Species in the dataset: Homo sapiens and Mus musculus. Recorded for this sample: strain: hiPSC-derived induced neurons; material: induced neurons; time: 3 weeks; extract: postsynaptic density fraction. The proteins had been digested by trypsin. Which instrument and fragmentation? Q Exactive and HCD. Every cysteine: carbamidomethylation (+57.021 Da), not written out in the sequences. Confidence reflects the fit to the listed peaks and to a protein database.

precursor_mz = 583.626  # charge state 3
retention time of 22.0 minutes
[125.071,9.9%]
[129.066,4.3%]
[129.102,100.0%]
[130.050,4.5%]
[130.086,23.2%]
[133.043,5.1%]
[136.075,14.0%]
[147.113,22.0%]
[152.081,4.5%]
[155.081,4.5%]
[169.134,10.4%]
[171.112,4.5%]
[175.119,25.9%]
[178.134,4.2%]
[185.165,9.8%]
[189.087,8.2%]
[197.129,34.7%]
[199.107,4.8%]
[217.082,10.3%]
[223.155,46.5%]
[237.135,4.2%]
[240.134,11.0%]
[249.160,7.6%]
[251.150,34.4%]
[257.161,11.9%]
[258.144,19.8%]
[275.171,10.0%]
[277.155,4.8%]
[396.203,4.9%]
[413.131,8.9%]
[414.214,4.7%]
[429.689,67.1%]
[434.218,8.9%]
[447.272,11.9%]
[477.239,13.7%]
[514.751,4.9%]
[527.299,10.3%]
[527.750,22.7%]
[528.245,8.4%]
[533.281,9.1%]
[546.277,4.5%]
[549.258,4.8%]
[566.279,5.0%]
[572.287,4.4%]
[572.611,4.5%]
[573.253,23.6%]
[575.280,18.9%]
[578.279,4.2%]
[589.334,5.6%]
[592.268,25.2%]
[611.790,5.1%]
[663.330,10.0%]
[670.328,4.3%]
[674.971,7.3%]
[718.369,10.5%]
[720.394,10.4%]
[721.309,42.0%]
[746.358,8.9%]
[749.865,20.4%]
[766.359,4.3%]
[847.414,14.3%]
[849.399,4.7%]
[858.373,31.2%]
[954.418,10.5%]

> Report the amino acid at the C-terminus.
Lysine [K].

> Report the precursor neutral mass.
The calculation (m/z − 1.00728) × 3 returns 1747.856 Da.

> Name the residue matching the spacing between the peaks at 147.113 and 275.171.
The interval measures 128.058 and matches glutamine (Q), residue mass 128.059.

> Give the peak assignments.
y1: 147.113
y2: 275.171
y5: 589.334
y6: 718.369
y7: 847.414
y10(2+): 611.790
y12(2+): 749.865
b2: 251.150
b3: 414.214
b4: 527.299
y1-18: 129.102
y1-17: 130.086
y2-18: 257.161
y2-17: 258.144
b3-18: 396.203
a2: 223.155
Imm-C(cam): 133.043
Imm-Y: 136.075

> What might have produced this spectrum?
1) HIYLSCKEETNVQK (prob. 0.99)

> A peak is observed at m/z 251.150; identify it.
m/z 251.150, ion b2, the first 2 residues (HI), charge 1+.